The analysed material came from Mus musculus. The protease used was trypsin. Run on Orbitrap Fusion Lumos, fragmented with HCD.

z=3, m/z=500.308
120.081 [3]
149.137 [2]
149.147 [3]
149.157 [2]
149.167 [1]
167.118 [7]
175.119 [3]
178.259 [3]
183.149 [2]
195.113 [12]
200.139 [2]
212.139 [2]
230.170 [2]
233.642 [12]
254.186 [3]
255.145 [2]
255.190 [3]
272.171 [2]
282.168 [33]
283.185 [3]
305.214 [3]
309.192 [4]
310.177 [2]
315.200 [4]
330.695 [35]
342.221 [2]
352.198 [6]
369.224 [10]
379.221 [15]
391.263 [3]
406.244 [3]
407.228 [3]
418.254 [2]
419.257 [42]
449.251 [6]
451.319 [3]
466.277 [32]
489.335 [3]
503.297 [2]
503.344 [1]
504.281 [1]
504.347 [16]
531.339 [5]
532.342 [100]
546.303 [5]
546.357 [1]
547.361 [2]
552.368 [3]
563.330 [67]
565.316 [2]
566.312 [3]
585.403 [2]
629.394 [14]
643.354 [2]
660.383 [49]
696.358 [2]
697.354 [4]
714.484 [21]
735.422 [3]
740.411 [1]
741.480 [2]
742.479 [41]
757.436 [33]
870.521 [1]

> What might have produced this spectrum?
(+304.21)-NLPLPPPPPPR
Assignment confidence: 0.99
Alternatives: none in contention

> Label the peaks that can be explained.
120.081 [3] none
149.137 [2] none
149.147 [3] none
149.157 [2] none
149.167 [1] none
167.118 [7] int. PP-CO
175.119 [3] y1
178.259 [3] none
183.149 [2] none
195.113 [12] int. PP
200.139 [2] none
212.139 [2] none
230.170 [2] none
233.642 [12] y4(2+)
254.186 [3] none
255.145 [2] y2-NH3
255.190 [3] none
272.171 [2] y2
282.168 [33] y5(2+)
283.185 [3] none
305.214 [3] intact tag
309.192 [4] none
310.177 [2] none
315.200 [4] none
330.695 [35] y6(2+)
342.221 [2] none
352.198 [6] y3-NH3
369.224 [10] y3
379.221 [15] y7(2+)
391.263 [3] a1
406.244 [3] none
407.228 [3] none
418.254 [2] none
419.257 [42] b1
449.251 [6] y4-NH3
451.319 [3] none
466.277 [32] y4
489.335 [3] none
503.297 [2] none
503.344 [1] none
504.281 [1] none
504.347 [16] a2
531.339 [5] none
532.342 [100] b2
546.303 [5] y5-NH3
546.357 [1] none
547.361 [2] none
552.368 [3] none
563.330 [67] y5
565.316 [2] none
566.312 [3] none
585.403 [2] none
629.394 [14] b3
643.354 [2] y6-NH3
660.383 [49] y6
696.358 [2] none
697.354 [4] none
714.484 [21] a4
735.422 [3] none
740.411 [1] y7-NH3
741.480 [2] none
742.479 [41] b4
757.436 [33] y7
870.521 [1] y8

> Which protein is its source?
Heterogeneous nuclear ribonucleoprotein K (Hnrnpk, P61979), residues 306 to 316.

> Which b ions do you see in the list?
b1, b2, b3 and b4.

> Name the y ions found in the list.
y1, y2, y3, y4, y5, y6, y7 and y8.

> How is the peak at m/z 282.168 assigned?
The peak at m/z 282.168 is assigned to y5(2+), which represents the last 5 residues (PPPPR), charge 2+.